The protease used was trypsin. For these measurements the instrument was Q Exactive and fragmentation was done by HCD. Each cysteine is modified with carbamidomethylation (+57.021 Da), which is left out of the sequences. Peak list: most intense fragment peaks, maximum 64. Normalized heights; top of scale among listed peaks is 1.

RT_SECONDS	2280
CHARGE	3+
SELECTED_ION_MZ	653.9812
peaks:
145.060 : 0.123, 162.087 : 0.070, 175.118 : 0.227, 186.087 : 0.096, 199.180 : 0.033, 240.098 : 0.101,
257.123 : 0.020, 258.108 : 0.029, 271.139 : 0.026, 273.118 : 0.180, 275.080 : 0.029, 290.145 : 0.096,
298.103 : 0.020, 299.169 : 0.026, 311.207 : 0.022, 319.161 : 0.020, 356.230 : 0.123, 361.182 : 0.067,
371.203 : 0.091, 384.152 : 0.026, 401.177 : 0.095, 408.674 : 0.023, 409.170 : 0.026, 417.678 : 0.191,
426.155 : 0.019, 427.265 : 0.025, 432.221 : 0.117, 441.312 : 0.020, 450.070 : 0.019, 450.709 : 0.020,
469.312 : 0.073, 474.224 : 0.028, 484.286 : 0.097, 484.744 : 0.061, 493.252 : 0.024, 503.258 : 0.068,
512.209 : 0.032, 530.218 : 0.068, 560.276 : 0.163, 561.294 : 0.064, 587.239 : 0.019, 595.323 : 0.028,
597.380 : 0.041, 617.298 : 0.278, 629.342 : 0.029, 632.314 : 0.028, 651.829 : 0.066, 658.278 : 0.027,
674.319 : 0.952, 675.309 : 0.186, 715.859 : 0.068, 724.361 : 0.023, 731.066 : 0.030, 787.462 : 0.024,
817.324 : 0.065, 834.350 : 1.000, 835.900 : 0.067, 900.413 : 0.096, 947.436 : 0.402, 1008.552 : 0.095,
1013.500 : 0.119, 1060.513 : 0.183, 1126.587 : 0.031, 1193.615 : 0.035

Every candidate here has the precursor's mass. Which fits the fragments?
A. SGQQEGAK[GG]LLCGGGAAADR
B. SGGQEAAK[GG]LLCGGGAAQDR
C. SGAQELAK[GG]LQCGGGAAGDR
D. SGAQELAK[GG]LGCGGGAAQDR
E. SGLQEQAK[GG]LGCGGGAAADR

Candidate A. How many b and y ions does each candidate match? 26 for A, 9 for B, 4 for C, 7 for D and 13 for E.

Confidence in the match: 99%
Fragment assignments: 145.060 b2, 175.118 y1, 186.087 int GQ, 240.098 int QE-H2O, 257.123 int QQ, 258.108 int QE, 271.139 int GAAA, 273.118 b3, 275.080 int CGG, 290.145 y2, 356.230 int K[GG]L, 361.182 y3, 371.203 int GAK[GG], 384.152 b4-NH3, 401.177 b4, 408.674 y9-H2O++, 409.170 y9-NH3++, 417.678 y9++, 427.265 int AK[GG]L, 432.221 y4, 450.709 b8++, 469.312 int K[GG]LL, 474.224 y10++, 484.286 int GAK[GG]L, 503.258 y5, 512.209 b5-H2O, 530.218 b5, 560.276 y6, 587.239 b6, 617.298 y7, 629.342 int K[GG]LLC, 651.829 y12++, 658.278 b7, 674.319 y8, 715.859 y14++, 817.324 y9-NH3, 834.350 y9, 835.900 b17++, 900.413 b8, 947.436 y10, 1013.500 b9, 1060.513 y11, 1126.587 b10